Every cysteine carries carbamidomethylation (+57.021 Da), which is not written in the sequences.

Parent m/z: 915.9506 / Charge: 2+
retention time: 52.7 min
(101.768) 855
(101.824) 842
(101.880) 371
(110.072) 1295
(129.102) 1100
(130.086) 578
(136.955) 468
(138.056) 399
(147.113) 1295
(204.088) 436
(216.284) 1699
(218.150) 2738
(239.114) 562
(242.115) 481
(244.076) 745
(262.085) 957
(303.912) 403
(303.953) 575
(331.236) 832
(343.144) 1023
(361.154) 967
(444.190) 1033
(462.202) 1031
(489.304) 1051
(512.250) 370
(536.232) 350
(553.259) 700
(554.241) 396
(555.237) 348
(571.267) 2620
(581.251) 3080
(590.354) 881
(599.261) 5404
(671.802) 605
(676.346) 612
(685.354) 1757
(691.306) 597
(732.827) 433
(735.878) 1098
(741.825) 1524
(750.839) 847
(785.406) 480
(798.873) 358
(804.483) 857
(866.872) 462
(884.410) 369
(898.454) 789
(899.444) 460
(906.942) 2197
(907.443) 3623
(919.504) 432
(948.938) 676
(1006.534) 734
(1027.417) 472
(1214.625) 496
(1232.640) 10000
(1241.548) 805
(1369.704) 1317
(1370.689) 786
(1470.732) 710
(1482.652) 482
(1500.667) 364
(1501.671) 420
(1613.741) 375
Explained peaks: {"1232.640": "y12", "599.261": "b5", "907.443": "precursor-NH3^2", "581.251": "b5-H2O", "218.150": "y2", "571.267": "a5", "906.942": "precursor-H2O^2", "685.354": "y13^2", "741.825": "b14-H2O^2", "1369.704": "y13", "110.072": "imm. H", "147.113": "y1", "129.102": "y1-H2O", "735.878": "y14^2", "489.304": "y5", "444.190": "b4-H2O", "462.202": "b4", "343.144": "b3-H2O", "361.154": "b3", "262.085": "b2", "590.354": "y6", "804.483": "y8", "750.839": "b14^2", "331.236": "y3", "1241.548": "b11", "244.076": "b2-H2O", "1006.534": "y10", "1470.732": "y14", "676.346": "y13-H2O^2", "671.802": "b12^2", "691.306": "b13-H2O^2", "130.086": "y1-NH3", "239.114": "int(TH)", "1214.625": "y12-H2O", "1482.652": "b14-H2O", "785.406": "y15^2", "1027.417": "b9", "919.504": "y9", "1501.671": "b14 13C", "1613.741": "b15", "1500.667": "b14"}
Ranked matches:
1. CTVTHPESDTLTGTIAK	99%
PTMs: only the fixed ones
Molecular formula: C76H127N21O29S
Calculated monoisotopic mass: 1829.8829 Da
Intensity explained: 82%
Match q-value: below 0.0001
Stretches of unproven order: C1-T2, P6-E7, T10-L11, G13-T14

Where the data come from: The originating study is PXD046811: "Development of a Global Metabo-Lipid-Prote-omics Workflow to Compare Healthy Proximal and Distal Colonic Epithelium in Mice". The sample comes from Mus musculus. The digest was prepared with trypsin. MS/MS on Q Exactive HF-X, fragmentation by HCD.